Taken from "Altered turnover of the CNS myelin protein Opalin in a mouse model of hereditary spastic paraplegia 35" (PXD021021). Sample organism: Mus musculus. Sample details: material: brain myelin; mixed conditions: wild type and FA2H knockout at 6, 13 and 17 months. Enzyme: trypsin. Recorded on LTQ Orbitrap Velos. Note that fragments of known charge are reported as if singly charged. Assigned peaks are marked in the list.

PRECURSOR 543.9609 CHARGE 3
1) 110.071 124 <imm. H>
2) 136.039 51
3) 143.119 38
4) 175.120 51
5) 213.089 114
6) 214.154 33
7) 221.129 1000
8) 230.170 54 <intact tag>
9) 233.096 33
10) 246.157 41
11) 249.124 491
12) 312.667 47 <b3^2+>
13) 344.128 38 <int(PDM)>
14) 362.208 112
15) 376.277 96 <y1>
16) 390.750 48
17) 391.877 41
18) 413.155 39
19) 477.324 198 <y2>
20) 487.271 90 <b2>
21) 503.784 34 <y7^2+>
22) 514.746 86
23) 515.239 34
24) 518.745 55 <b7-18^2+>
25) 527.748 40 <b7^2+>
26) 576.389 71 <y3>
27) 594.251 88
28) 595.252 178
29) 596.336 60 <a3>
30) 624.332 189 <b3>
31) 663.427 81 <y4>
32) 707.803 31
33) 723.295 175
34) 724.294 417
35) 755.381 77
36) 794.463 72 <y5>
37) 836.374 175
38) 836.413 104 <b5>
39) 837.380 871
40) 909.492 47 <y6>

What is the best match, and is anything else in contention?
(+229.16)-EQHPDMSVTK(+229.16) [confident]

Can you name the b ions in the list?
b2, b3, b5 and b7.

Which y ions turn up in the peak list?
y1, y2, y3, y4, y5, y6 and y7.

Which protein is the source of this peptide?
Band 4.1-like protein 3 (Epb41l3, Q9WV92), residues 904 to 913 (shared; other genes: 1).